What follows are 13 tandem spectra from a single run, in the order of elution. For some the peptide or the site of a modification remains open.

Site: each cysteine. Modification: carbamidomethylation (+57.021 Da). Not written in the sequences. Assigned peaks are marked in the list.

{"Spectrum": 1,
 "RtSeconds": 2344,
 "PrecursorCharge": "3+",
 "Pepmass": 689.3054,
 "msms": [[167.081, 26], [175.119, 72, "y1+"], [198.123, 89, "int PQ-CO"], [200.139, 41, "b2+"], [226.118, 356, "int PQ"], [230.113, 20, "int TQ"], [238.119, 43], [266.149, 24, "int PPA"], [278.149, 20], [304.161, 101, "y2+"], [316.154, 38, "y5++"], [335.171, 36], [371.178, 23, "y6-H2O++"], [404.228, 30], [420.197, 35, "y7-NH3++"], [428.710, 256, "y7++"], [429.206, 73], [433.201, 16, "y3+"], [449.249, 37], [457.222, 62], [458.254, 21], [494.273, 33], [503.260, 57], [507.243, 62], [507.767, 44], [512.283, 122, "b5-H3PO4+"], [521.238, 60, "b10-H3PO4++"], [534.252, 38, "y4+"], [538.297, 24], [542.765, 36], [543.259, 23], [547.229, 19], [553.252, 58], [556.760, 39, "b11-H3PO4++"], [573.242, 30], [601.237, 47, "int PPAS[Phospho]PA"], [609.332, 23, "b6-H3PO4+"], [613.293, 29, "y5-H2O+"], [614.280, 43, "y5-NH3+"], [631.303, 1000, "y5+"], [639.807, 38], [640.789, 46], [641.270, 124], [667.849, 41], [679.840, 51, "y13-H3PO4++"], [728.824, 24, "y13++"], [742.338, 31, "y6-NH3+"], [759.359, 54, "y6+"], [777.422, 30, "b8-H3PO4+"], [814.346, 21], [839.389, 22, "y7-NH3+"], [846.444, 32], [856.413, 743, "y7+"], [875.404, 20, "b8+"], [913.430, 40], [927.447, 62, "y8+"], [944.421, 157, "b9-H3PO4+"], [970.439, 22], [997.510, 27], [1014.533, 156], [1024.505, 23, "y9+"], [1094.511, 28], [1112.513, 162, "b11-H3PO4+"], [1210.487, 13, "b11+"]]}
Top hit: AKTQT[Phospho]PPAS[Phospho]PAPQPTEER
Match probability: 0.80
Competing matches: AKT[Phospho]QTPPAS[Phospho]PAPQPTEER, probability 0.15
Protein match: Src substrate cortactin (CTTN, A0A1D5RDP4)

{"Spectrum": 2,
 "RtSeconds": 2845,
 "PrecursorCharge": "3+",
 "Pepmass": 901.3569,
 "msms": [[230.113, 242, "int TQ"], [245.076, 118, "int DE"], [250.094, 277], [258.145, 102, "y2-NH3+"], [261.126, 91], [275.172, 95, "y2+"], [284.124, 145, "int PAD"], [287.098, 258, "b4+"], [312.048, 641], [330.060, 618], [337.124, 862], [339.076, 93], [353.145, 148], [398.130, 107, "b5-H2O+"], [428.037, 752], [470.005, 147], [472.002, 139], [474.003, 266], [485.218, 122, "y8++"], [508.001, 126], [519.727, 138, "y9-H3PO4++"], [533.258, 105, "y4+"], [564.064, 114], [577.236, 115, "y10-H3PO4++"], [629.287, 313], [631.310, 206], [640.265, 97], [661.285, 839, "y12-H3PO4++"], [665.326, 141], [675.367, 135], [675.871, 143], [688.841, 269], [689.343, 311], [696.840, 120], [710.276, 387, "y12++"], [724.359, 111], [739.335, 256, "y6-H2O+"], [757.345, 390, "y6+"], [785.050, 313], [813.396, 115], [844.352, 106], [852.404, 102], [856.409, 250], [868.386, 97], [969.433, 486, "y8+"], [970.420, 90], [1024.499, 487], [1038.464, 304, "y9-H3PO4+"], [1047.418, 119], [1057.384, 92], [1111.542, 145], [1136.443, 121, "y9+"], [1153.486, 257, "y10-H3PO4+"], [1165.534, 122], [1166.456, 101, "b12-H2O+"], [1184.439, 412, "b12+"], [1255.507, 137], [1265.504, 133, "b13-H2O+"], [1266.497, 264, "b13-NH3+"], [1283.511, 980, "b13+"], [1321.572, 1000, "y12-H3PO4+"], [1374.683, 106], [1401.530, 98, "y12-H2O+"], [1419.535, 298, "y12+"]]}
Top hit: GGGDEESGEHTQVPADS[Phospho]PDSHEEQK
Match probability: 0.90
Bond coverage: 8 of 24 | Order taken from the database: G1-D4, E5-Q12, P14-D16, P18-D19, S20-H21, Q24-K25

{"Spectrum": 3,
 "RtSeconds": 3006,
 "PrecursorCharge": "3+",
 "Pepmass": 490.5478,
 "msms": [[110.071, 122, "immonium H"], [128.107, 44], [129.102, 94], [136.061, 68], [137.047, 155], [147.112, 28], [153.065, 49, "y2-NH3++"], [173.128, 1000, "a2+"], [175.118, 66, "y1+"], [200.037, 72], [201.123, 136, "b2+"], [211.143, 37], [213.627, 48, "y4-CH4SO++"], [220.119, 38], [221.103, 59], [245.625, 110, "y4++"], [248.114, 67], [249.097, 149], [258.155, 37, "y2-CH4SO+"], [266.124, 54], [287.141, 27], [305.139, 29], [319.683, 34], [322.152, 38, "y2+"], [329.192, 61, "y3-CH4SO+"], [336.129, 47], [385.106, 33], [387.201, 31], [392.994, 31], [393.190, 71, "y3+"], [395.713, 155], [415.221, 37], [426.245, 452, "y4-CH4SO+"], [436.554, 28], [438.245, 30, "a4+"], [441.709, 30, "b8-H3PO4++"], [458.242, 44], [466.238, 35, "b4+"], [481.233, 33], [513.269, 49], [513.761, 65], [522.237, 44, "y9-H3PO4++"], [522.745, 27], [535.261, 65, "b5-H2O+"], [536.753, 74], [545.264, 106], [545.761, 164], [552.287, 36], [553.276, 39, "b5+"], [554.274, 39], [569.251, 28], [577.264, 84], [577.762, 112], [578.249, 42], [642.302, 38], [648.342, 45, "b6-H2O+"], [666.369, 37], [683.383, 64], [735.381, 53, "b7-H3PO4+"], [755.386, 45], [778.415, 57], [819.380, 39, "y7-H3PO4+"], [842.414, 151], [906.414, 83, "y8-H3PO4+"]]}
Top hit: SIQHSIS[Phospho]M[Oxidation]PAM[Oxidation]R
Match probability: 0.85
Competing matches: SIQHS[Phospho]ISM[Oxidation]PAM[Oxidation]R, probability 0.10
Bond coverage: 7 of 11 | Order taken from the database: S1-I2, Q3-H4, I6-M8

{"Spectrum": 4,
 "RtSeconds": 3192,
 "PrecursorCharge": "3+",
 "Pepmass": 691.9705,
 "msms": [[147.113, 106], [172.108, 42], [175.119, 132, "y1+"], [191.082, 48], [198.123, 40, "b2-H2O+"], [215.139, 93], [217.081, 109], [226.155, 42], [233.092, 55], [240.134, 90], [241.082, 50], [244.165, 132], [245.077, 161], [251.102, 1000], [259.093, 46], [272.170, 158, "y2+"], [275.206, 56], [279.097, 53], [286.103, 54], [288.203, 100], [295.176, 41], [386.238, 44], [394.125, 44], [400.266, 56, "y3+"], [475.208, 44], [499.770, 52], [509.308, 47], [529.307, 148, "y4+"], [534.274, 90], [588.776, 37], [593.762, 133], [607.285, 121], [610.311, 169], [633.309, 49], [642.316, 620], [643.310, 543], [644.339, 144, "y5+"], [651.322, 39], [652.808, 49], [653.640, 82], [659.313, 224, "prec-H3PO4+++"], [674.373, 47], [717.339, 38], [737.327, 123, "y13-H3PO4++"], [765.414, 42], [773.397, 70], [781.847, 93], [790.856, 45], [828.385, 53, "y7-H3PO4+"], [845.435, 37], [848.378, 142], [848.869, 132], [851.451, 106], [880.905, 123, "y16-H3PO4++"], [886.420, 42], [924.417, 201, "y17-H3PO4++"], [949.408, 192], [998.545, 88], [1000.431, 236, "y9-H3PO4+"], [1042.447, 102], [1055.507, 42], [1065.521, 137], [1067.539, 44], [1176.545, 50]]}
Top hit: KSSSISEEKGDS[Phospho]DDEKPR
Match probability: 0.99
Bond coverage: 5 of 17 | Protein match: Apoptotic chromatin condensation inducer in the nucleus (ACIN1, A0A1D5QZ94) | Order taken from the database: K1-D13

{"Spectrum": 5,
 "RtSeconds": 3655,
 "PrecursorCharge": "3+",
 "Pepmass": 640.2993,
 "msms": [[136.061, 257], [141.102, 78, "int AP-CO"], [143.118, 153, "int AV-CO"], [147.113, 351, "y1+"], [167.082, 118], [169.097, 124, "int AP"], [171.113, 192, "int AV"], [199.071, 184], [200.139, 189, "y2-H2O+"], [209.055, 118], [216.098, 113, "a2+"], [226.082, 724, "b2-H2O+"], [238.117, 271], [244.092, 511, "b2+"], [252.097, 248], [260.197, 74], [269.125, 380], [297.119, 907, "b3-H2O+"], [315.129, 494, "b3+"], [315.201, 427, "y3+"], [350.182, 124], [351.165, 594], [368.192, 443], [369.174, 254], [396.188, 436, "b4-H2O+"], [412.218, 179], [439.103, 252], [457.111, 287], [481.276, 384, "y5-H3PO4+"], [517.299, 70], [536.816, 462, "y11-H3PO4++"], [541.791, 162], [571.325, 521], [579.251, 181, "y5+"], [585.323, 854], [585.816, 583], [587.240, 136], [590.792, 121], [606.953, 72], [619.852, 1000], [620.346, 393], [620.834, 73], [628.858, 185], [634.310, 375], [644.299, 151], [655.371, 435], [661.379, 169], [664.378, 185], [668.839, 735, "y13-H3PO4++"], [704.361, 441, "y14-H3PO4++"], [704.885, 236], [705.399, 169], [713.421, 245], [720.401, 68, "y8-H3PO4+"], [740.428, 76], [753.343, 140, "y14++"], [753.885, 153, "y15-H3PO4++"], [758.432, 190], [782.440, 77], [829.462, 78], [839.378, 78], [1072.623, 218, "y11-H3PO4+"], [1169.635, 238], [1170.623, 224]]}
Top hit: ENAVAPS[Phospho]PVRAPAPS[Phospho]PAK
Match probability: 0.99
Bond coverage: 6 of 17 | Order taken from the database: E1-N2, A5-A13, P14-S15, P16-A17

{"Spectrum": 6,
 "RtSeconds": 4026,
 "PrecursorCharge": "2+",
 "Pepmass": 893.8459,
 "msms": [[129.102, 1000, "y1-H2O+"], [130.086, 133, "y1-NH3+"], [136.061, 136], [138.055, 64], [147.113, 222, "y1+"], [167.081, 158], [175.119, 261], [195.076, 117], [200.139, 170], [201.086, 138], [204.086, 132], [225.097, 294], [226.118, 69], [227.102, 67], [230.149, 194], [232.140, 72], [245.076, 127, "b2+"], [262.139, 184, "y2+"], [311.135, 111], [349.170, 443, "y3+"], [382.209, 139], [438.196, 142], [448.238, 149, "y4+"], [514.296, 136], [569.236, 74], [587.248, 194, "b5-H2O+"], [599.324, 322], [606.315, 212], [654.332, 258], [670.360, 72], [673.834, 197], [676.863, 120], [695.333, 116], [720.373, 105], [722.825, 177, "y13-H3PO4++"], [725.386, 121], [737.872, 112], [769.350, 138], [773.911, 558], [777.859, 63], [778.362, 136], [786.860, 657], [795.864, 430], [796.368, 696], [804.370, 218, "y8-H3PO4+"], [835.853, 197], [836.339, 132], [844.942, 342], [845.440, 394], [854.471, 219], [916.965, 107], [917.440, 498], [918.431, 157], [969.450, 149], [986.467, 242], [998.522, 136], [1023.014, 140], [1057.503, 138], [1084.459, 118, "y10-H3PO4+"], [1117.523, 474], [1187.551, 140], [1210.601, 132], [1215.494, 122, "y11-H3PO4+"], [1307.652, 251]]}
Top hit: EDTKMS[Phospho]IS[Phospho]EGTVSDK
Match probability: 0.95
Bond coverage: 5 of 14 | Order taken from the database: E1-D2, T3-T11

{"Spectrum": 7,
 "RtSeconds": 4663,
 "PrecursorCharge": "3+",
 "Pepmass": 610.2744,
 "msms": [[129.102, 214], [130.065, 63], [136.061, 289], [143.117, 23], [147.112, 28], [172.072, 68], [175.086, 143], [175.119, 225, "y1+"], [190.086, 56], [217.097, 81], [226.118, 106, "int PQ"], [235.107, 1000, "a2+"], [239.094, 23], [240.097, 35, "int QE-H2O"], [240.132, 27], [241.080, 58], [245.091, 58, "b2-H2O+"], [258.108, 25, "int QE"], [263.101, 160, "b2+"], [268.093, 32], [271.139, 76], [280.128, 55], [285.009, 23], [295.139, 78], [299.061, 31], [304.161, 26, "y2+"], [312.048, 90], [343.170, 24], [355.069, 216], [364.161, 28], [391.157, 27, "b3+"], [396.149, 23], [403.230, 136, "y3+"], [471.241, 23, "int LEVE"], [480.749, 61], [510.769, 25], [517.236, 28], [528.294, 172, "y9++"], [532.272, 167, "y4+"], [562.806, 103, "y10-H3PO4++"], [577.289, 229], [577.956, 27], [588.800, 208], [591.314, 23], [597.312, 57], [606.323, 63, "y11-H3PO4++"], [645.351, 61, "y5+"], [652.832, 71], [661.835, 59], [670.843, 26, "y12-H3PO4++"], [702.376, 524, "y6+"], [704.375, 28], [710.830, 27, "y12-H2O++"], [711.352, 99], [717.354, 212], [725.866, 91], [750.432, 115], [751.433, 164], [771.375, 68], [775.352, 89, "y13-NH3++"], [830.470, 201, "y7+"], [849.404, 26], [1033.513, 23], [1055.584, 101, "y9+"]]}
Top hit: DFQESS[Phospho]PQKGLEVER
Match probability: 0.98
Bond coverage: 10 of 14 | Order taken from the database: D1-F2, E4-S6, P7-Q8

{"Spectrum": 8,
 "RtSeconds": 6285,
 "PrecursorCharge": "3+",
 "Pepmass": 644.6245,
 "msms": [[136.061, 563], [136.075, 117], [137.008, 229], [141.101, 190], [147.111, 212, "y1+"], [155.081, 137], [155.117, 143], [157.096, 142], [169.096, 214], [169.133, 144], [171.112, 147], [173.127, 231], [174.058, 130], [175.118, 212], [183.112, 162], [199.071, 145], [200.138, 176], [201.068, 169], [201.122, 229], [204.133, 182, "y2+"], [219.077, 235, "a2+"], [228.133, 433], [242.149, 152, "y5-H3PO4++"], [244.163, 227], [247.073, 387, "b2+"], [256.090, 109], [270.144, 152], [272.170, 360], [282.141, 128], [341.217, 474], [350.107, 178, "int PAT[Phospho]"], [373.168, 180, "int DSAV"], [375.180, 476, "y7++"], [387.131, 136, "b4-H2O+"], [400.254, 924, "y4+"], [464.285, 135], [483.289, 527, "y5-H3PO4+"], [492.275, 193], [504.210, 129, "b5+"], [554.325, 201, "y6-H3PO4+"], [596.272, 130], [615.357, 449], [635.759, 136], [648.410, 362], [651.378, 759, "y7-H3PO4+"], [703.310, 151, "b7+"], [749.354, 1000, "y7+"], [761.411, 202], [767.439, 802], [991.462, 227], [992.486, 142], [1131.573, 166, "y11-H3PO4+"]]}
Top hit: MDSAVQAS[Phospho]LSLPAT[Phospho]PVGK
Match probability: 0.50
Competing matches: MDSAVQASLS[Phospho]LPAT[Phospho]PVGK, probability 0.45

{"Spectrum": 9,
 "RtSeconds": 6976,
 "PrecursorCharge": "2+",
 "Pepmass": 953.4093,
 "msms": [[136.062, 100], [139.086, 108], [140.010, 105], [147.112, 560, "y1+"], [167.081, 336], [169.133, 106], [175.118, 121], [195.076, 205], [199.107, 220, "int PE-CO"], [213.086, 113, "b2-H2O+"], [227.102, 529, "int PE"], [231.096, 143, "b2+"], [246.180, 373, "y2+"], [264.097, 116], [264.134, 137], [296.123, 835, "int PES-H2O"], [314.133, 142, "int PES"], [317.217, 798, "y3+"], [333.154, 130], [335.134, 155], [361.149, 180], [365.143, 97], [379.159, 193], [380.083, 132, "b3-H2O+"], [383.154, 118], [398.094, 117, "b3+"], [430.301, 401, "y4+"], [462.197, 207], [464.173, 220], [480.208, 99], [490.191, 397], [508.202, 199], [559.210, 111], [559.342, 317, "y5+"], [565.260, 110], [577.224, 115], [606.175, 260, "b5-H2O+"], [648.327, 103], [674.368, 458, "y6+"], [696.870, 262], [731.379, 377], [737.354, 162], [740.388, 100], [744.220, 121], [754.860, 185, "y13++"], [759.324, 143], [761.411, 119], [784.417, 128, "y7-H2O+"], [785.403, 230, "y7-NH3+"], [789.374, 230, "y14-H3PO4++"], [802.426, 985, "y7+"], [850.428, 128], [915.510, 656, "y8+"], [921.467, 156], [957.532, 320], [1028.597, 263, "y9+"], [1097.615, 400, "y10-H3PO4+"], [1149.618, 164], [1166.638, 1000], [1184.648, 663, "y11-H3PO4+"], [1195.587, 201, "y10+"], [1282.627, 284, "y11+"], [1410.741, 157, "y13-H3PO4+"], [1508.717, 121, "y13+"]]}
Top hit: ETS[Phospho]PESS[Phospho]LIQDEIAVK
Match probability: 0.98
Bond coverage: 13 of 15 | Order taken from the database: E1-T2, P4-E5

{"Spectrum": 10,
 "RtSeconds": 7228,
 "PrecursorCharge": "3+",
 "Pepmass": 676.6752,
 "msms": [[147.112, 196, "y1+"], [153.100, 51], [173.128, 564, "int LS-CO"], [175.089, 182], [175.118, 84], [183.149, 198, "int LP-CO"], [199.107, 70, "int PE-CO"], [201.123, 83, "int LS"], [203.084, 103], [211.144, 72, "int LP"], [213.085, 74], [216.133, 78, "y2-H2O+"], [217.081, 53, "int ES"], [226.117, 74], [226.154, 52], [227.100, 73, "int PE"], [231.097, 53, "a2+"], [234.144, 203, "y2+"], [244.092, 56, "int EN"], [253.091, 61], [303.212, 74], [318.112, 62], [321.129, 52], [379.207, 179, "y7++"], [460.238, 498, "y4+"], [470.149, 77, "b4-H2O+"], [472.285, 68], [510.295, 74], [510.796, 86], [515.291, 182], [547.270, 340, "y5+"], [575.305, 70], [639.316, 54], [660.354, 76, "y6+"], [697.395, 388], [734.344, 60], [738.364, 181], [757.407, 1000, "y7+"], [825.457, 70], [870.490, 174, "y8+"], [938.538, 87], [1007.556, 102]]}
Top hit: EENDIQTGSALLPLSPESK
Match probability: 0.90
Bond coverage: 7 of 18 | Order taken from the database: E1-L11, P16-E17

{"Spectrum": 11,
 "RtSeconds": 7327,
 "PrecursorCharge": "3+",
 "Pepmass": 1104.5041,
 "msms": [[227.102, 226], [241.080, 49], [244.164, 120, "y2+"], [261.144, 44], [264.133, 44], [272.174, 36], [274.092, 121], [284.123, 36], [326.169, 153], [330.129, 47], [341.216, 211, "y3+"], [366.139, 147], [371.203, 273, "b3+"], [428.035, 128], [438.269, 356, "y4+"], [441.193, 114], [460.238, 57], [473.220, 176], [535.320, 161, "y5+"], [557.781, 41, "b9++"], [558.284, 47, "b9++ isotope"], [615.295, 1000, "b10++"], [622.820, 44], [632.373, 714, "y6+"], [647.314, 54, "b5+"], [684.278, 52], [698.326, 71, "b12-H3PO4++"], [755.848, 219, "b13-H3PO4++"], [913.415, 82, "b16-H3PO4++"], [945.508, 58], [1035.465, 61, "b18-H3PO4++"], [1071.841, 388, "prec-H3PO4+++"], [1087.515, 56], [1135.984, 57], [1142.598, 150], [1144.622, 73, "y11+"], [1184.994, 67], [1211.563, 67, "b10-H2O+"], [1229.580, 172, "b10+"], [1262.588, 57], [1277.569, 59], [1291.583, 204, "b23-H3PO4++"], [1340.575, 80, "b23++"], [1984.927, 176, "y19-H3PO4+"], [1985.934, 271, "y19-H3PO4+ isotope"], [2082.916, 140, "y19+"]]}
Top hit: RVDEFPVRDDPS[Phospho]DVTDEDEALAQPPPPPK
Match probability: 0.90
Bond coverage: 10 of 28 | Order taken from the database: R1-D3, E4-F5, P6-D9, P11-D18, E19-Q23, P28-K29

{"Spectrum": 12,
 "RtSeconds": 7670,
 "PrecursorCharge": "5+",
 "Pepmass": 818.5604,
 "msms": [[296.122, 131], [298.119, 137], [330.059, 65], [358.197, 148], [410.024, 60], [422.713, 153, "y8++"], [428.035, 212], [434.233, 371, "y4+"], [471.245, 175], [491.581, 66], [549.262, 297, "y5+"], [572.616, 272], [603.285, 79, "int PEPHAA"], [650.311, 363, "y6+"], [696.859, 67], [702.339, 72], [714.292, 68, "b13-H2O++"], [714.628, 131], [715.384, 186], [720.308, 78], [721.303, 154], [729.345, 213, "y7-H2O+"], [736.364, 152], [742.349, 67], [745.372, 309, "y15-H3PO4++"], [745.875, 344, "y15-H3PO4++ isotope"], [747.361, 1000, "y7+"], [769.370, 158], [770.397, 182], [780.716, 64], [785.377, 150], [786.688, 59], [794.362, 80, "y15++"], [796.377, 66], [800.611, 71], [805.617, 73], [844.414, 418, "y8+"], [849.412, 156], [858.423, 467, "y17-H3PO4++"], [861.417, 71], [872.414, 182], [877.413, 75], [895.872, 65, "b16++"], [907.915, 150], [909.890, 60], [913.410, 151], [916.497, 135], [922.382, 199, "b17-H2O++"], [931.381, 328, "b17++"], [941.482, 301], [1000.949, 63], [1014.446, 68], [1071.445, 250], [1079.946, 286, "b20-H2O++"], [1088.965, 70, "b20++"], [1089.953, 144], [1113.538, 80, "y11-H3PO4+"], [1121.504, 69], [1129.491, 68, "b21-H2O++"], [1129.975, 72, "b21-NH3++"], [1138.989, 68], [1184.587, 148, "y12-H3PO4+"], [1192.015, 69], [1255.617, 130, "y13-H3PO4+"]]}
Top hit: EETGHLM[Oxidation]QAEDTSHHAAPMSVPEPHAATVS[Phospho]PPTDGTTR
Match probability: 0.75
Competing matches: EETGHLM[Oxidation]QAEDTSHHAAPMSVPEPHAAT[Phospho]VSPPTDGTTR, probability 0.15

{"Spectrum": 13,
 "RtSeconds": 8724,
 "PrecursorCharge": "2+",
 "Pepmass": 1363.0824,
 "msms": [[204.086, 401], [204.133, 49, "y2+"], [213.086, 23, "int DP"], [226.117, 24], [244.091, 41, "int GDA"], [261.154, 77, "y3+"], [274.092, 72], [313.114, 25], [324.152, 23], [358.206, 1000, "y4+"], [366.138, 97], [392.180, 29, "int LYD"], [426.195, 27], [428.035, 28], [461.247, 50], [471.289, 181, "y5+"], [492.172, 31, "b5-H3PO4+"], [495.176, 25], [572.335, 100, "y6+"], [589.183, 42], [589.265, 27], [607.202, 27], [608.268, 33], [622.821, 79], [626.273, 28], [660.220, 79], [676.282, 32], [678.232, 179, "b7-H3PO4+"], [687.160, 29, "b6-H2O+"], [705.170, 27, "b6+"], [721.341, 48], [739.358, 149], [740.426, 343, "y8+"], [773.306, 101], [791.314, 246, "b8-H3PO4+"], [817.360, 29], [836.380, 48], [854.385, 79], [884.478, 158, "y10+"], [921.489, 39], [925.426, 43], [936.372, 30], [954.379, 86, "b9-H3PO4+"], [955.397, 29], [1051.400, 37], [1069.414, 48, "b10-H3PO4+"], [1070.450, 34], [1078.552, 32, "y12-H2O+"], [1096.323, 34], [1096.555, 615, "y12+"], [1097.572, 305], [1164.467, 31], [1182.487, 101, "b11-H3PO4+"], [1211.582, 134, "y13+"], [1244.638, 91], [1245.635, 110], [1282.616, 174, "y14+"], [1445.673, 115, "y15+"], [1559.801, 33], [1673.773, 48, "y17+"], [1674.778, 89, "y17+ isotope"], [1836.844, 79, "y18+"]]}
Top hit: DSYS[Phospho]GDALYDLYADPDGSPATLPGGK
Match probability: 0.55
Competing matches: DS[Phospho]YSGDALYDLYADPDGSPATLPGGK, probability 0.40

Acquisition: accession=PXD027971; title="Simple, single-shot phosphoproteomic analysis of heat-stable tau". The study covers Macaca mulatta and Rattus norvegicus. The sample: material: dorsolateral prefrontal cortex; time: 15.5 years of age; age group: young; extract: heat-stable fraction, TiO2 phosphopeptide enrichment. Proteolysis was carried out with trypsin. Measurements were performed with Q Exactive as the instrument.